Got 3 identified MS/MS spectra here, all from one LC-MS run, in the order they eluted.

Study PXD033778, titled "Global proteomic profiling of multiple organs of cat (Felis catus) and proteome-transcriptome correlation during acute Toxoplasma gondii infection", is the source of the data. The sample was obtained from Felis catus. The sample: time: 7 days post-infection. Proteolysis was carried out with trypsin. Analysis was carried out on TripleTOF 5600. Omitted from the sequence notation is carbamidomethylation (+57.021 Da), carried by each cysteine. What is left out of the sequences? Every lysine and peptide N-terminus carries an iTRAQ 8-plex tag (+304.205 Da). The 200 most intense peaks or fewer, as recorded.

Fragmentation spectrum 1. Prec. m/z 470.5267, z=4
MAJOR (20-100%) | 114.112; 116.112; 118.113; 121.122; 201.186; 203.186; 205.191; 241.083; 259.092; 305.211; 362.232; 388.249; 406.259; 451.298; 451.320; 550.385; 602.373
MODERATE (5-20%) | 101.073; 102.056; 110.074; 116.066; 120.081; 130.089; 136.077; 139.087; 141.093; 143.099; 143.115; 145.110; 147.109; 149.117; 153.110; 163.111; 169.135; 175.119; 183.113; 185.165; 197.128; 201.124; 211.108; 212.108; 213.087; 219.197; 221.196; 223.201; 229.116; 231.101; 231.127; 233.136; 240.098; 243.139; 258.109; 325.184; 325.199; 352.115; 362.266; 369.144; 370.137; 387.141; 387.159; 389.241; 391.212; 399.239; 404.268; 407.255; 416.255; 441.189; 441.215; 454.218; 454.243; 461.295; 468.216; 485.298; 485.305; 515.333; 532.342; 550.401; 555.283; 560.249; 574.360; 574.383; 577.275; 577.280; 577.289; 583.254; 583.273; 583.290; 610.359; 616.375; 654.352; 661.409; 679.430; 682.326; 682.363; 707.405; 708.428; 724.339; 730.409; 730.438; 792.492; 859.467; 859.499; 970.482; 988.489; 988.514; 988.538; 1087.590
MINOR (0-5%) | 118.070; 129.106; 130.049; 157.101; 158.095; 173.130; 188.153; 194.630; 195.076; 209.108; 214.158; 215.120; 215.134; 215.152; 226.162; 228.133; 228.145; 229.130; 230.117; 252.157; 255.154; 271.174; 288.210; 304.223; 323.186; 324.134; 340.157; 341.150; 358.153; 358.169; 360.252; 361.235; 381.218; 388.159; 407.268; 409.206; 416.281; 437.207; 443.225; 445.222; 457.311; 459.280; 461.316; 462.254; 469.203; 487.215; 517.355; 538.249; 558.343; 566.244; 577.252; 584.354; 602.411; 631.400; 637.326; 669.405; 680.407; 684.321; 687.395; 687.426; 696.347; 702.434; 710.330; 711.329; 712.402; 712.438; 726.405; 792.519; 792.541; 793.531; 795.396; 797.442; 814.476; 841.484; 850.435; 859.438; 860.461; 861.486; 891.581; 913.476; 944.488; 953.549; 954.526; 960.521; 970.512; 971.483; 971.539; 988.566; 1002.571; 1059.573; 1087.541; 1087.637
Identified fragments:
mz,ion
451.32,y1
226.16,y1^2
550.39,y2
679.43,y3
792.52,y4
891.58,y5
406.26,b1
602.37,b3
730.44,b4
859.47,b5
988.51,b6
1087.59,b7
661.41,y3-H2O
388.25,y4-NH3^2
485.31,b2-H2O
712.44,b4-H2O
841.48,b5-H2O
970.51,b6-H2O
574.38,a3
960.52,a6
325.18,internal PVQ
583.27,internal PVQEE
102.06,Imm-E
305.21,intact tag
114.11,reporter ion
116.11,reporter ion
118.11,reporter ion
121.12,reporter ion
Best match: TPVQEEVIEVK
How sure: 99%
Lower-ranked matches: -
Observed mass: 1878.078 Da

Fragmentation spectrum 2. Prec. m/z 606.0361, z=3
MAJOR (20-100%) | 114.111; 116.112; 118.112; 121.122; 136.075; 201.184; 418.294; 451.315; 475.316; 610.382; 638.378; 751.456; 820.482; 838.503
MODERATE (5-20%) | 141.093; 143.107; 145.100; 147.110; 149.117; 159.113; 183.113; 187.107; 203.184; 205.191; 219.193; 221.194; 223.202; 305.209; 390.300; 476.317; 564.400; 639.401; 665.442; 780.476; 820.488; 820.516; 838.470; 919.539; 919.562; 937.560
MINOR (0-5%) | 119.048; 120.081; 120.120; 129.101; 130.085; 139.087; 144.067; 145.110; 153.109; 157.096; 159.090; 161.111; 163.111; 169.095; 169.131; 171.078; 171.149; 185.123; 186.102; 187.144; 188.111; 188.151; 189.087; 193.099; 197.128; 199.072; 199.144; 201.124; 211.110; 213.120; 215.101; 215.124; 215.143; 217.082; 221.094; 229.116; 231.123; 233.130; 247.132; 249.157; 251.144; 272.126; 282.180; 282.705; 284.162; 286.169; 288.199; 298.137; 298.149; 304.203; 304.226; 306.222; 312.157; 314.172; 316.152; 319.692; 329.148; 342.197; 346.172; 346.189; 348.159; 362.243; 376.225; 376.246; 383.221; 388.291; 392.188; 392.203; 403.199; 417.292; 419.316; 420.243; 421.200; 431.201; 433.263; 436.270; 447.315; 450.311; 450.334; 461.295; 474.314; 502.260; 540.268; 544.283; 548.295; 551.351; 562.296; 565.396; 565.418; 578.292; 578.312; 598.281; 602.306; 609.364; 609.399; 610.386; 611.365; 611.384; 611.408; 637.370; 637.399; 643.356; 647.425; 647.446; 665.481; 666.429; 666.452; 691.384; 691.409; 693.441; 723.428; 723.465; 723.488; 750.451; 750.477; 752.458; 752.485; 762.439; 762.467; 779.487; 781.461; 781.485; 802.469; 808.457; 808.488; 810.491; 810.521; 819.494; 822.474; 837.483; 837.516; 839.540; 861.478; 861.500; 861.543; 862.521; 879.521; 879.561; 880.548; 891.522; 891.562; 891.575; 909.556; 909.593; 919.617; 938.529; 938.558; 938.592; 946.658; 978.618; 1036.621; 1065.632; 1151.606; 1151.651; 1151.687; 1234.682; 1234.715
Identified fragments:
mz,ion
451.32,y1
564.40,y2
282.71,y2^2
665.44,y3
780.48,y4
978.62,y6
1065.63,y7
418.29,b1
475.32,b2
638.38,b3
751.46,b4
838.50,b5
937.56,b6
1036.62,b7
1151.65,b8
647.43,y3-H2O
762.47,y4-H2O
861.54,y5-H2O
862.52,y5-NH3
691.38,y10-NH3^2
820.49,b5-H2O
919.56,b6-H2O
1234.68,b9-H2O
390.30,a1
447.32,a2
610.39,a3
723.47,a4
159.11,internal SV-CO
169.10,internal SV-H2O
171.15,internal VV-CO
187.11,internal SV
189.09,internal DT-CO
199.07,internal DT-H2O
199.14,internal VV
215.10,internal VD
217.08,internal DT
136.08,Imm-Y
305.21,intact tag
114.11,reporter ion
116.11,reporter ion
118.11,reporter ion
120.12,reporter ion
121.12,reporter ion
188.11,internal SV iso1
476.32,b2 iso1
666.45,y3 iso1
752.46,b4 iso1
781.49,y4 iso1
938.56,b6 iso1
Best match: LGYISVVDTLK
How sure: 99%
Lower-ranked matches: -
Observed mass: 1815.086 Da

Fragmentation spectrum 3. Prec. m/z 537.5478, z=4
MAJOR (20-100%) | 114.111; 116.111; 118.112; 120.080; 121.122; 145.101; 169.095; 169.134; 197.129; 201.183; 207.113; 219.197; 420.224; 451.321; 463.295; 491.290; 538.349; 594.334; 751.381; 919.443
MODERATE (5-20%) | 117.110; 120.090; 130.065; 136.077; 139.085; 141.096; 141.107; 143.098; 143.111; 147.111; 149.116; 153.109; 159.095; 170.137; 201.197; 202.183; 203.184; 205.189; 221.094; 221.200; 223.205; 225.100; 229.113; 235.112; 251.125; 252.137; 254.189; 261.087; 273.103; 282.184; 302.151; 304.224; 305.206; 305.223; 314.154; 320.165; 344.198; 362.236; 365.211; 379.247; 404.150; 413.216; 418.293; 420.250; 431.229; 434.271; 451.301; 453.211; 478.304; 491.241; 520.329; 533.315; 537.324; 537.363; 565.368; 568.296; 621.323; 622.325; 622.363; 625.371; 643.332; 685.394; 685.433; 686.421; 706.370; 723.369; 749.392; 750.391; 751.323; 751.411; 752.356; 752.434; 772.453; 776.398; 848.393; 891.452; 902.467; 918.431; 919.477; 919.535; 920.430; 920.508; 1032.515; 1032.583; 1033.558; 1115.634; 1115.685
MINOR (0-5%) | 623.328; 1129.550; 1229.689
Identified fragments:
mz,ion
451.32,y1
685.43,y3
772.45,y4
919.54,y5
1115.63,y7
491.29,b1
622.33,b2
751.38,b3
919.48,b5
520.33,y2-H2O
463.30,a1
594.33,a2
723.37,a3
282.18,internal PAI
344.20,internal PVF
431.23,internal PVFS
478.30,internal PAIPV
625.37,internal PAIPVF
159.10,Imm-W
114.11,reporter ion
116.11,reporter ion
117.11,reporter ion
118.11,reporter ion
121.12,reporter ion
623.33,b2 iso1
Best match: WMEPAIPVFSFSK
How sure: 99%
Lower-ranked matches: -
Observed mass: 2146.162 Da